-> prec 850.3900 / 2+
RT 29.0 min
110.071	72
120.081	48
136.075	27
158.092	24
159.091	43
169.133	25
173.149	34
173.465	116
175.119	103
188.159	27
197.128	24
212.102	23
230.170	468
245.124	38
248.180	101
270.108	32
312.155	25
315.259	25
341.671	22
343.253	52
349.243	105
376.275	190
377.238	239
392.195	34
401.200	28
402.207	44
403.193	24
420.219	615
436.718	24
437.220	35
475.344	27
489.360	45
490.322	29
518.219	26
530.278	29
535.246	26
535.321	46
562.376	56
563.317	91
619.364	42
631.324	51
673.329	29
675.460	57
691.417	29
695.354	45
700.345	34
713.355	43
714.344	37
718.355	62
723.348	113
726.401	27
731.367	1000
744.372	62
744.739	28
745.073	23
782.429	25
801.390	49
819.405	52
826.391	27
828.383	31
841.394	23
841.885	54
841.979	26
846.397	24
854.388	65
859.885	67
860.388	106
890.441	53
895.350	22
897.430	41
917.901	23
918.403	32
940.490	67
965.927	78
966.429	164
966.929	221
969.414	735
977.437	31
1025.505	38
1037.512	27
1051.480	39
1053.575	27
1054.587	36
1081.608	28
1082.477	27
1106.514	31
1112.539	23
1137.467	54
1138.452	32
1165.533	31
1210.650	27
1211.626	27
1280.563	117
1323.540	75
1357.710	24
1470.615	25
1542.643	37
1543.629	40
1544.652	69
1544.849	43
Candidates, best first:
* (+229.16)-FWC(+57.02)MDPVDGTSR | high
Chemical formula: C71[13C]4H111N18[15N]O22S2 | Calculated mass: 1698.7697 Da | Mass error: -2.5 ppm | Protein match: 3'(2'),5'-bisphosphate nucleotidase (CTHT_0019330, G0S319) | Observed mass: 1698.765 Da
Peaks accounted for: 175.119 y1, 420.219 y4, 535.246 y5, 731.367 y7, 846.397 y8, 977.437 y9, 1137.467 y10, 1323.540 y11, 377.238 b1, 563.317 b2, 723.348 b3, 854.388 b4, 969.414 b5, 1165.533 b7, 1280.563 b8, 158.092 y1-17, 245.124 y2-17, 402.207 y4-18, 403.193 y4-17, 518.219 y5-17, 713.355 y7-18, 714.344 y7-17, 828.383 y8-18, 349.243 a1, 535.321 a2, 695.354 a3, 826.391 a4, 841.885 precursor-17^2, 169.133 internal-PV-28, 197.128 internal-PV, 312.155 internal-DPV, 120.081 F immonium, 159.091 W immonium, 230.170 tag ion
Likely interfering peptide: (+229.16)-LFEYQDSVLK(+229.16), charge 2, m/z 850.49; its peaks: 376.275 y1, 489.360 y2, 490.322 b2, 619.364 b3, 675.460 y4, 782.429 b4, 1081.608 y7, 1112.539 b7, 1210.650 y8, 1357.710 y9

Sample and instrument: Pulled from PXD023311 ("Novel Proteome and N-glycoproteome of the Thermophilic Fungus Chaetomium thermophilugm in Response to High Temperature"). The sample was obtained from Thermochaetoides thermophila. Sample details: strain: CGMCC 3.17990; material: mycelium; medium: CCM medium; time: 3 days growth; temperature: 30, 50 and 55 °C mixed in one TMT set; fraction: 5. enzyme=trypsin. Note that the data were acquired on Q Exactive Plus with HCD fragmentation.